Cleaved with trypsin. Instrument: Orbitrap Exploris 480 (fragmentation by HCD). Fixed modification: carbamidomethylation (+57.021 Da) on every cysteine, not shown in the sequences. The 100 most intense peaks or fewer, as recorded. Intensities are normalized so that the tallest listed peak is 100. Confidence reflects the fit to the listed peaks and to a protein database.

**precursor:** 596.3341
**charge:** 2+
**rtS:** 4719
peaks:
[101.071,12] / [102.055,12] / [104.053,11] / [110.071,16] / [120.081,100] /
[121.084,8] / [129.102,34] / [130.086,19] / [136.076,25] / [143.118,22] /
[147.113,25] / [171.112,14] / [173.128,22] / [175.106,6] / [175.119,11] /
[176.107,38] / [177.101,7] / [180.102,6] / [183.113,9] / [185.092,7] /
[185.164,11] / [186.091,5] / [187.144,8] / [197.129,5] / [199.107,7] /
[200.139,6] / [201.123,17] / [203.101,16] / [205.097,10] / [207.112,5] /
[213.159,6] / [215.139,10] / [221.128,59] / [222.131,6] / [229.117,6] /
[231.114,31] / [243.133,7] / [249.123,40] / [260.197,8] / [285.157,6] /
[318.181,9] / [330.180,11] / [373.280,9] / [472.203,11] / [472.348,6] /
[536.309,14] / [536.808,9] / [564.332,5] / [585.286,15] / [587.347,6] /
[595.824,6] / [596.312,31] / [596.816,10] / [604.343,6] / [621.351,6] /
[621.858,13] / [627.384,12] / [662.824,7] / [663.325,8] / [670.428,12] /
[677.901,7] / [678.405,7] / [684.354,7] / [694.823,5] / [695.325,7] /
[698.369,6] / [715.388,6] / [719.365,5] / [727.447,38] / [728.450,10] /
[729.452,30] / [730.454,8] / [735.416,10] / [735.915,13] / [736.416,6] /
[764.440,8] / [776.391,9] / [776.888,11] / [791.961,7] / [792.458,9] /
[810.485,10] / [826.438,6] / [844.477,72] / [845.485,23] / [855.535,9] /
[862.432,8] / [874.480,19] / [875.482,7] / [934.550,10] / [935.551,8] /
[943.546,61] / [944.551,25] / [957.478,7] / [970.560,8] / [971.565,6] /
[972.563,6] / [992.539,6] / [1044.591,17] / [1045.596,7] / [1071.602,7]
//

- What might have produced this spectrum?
  FTVDGAEVLIK 99%

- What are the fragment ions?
  120.081 immonium F; 844.477 y8; 943.546 y9; 221.128 a2; 249.123 b2; 129.102 y1-H2O; 231.114 b2-H2O; 729.452 y7; 944.551 y9 M+1; 147.113 y1; 845.485 y8 M+1; 130.086 y1-NH3; 1044.591 y10; 102.055 immonium E; 330.180 b3-H2O; 373.280 y3; 121.084 immonium F M+1; 730.454 y7 M+1; 260.197 y2; 1045.596 y10 M+1; 222.131 a2 M+1; 472.348 y4
Another precursor seems to contribute: TTIDLGIHGLHPELIR, charge 3, m/z 595.67; its peaks: 175.119 y1; 203.101 b2; 627.384 y5; 764.440 y6; 934.550 y8; 1071.602 y9